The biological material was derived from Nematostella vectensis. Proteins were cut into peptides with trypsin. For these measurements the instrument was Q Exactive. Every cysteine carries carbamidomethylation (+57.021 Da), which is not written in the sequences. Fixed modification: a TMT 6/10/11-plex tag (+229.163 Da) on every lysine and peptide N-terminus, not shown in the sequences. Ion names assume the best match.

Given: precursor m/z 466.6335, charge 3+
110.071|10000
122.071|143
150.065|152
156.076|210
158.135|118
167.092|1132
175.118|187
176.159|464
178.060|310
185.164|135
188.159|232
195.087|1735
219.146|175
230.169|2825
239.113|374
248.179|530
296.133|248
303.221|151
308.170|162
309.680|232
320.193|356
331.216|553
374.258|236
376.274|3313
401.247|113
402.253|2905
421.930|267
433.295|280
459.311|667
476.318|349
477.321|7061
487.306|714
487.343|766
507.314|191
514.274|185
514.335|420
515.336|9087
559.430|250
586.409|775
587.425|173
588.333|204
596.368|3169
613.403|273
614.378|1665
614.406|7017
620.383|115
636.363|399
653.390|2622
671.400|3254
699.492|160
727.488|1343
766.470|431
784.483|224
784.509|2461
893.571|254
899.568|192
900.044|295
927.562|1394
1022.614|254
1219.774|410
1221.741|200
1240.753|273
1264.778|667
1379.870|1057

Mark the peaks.
y(1) at 376.27 | y(2) at 477.32 | y(3) at 614.38 | y(4) at 671.40 | y(5) at 784.48 | b(1) at 331.22 | b(2) at 402.25 | b(3) at 515.34 | b(4) at 614.41 | b(5) at 727.49 | b(6) at 784.51 | b(8) at 1022.61 | y(2)-H2O at 459.31 | y(3)-H2O at 596.37 | y(4)-H2O at 653.39 | y(5)-H2O at 766.47 | a(1) at 303.22 | a(2) at 374.26 | a(3) at 487.34 | a(4) at 586.41 | a(5) at 699.49 | int GH-CO at 167.09 | int GH at 195.09 | int HT at 239.11 | int GHT at 296.13 | int IGH at 308.17 | imm(H) at 110.07 | whole tag at 230.17

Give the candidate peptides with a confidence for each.
TALVIGHTK
Est. probability: 99%

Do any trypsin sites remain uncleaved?
Zero.

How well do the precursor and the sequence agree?
Using the theoretical m/z of 466.6342, one obtains an error of -1.5 ppm.